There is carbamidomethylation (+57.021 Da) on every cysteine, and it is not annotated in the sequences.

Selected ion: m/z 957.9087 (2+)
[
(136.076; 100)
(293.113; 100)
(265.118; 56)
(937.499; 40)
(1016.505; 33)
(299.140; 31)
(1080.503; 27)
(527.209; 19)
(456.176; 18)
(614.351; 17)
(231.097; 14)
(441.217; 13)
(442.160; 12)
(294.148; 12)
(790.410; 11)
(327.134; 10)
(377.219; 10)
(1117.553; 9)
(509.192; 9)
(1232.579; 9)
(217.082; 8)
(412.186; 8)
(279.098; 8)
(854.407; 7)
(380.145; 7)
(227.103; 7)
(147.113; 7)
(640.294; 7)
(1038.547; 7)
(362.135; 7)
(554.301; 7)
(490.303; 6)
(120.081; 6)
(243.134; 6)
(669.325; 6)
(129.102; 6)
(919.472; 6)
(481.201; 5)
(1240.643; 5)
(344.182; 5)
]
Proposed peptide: YEYYDTPEGQDIFM[Oxidation]K
ID confidence: confident, 99%
Modified residues: oxidation on M14 | Chemical formula: C87H119N17O30S | Calculated mass: 1913.8029 Da | Matched intensity: 83% | Cleavages seen: 9 of 14 | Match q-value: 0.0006 | Source protein: NADH dehydrogenase [ubiquinone] 1 alpha subcomplex subunit 11 (LOC118265937, A0A2H1WS21) | Species: Spodoptera frugiperda | Observed mass: 1913.803 Da | Residues the ladder does not order: Y1-E2, Y4-T6, P7-E8, G9-Q10
Peak labels: 120.081 immonium F, 129.102 y1-H2O, 136.076 immonium Y, 147.113 y1, 217.082 int. DT, 227.103 int. PE, 265.118 a2, 279.098 int. YD, 293.113 b2, 294.148 y2, 299.140 int. YY-CO, 327.134 int. YY, 362.135 int. YDT-H2O, 377.219 y3-CH4SO, 380.145 int. YDT, 412.186 int. PEGQ, 441.217 y3, 442.160 int. YYD, 456.176 b3, 490.303 y4-CH4SO, 527.209 int. PEGQD, 554.301 y4, 640.294 int. PEGQDI, 669.325 y5, 790.410 y7-CH4SO, 854.407 y7, 1016.505 y9-CH4SO, 1080.503 y9, 1117.553 y10-CH4SO, 1232.579 y11-CH4SO

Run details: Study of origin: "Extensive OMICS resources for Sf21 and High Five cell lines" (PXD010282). Species listed for the study: Spodoptera frugiperda and Trichoplusia ni. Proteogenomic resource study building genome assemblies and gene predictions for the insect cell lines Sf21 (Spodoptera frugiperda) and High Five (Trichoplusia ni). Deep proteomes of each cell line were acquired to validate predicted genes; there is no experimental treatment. Experimental condition: strain: Sf21; material: cells; extract: tryptic peptides, high pH reversed-phase prefractionated; method: MaxQuant Andromeda peak list, HCD FTMS. Cleavage enzyme: trypsin. Charge deconvolution was applied to those fragments whose charge was readable.